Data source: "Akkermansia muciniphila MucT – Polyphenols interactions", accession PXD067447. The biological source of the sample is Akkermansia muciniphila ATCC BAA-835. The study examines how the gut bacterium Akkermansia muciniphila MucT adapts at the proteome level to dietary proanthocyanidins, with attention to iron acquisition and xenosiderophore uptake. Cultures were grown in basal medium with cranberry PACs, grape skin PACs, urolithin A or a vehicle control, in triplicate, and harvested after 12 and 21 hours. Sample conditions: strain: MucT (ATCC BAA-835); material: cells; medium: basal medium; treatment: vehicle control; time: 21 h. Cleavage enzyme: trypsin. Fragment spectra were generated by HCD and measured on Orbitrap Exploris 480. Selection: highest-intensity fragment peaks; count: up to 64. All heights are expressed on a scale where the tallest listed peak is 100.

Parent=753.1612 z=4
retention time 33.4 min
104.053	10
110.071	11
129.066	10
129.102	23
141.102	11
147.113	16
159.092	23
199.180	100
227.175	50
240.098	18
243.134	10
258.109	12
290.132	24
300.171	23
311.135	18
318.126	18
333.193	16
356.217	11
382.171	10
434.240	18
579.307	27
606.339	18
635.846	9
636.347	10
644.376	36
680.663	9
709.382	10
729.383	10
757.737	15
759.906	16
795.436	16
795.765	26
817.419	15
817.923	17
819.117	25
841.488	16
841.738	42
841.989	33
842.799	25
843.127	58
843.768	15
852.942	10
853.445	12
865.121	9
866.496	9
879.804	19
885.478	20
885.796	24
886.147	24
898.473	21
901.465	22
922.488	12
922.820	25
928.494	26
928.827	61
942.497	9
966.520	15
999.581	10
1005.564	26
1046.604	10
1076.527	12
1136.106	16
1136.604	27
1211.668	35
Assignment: LLEQAALSC[+71.0371]PVKHSLHPDIEIPITWK [0.70]
Measured neutral mass: 3008.616 Da
Annotation:
Imm-H	110.071
y1-H2O	129.102
y1	147.113
Imm-W	159.092
a2	199.180
b2	227.175
y2	333.193
b3	356.217
y3	434.240
y10^2+	606.339
y5	644.376
y19^3+	757.737
y20^3+	795.436
y20^3+ isotope	795.765
y21^3+	819.117
y22^3+	842.799
y22^3+ isotope	843.127
y23^3+	885.478
y24^3+	928.494
y24^3+ isotope	928.827
y8	999.581
y17^2+	1005.564
y19^2+	1136.106
y19^2+ isotope	1136.604
y10	1211.668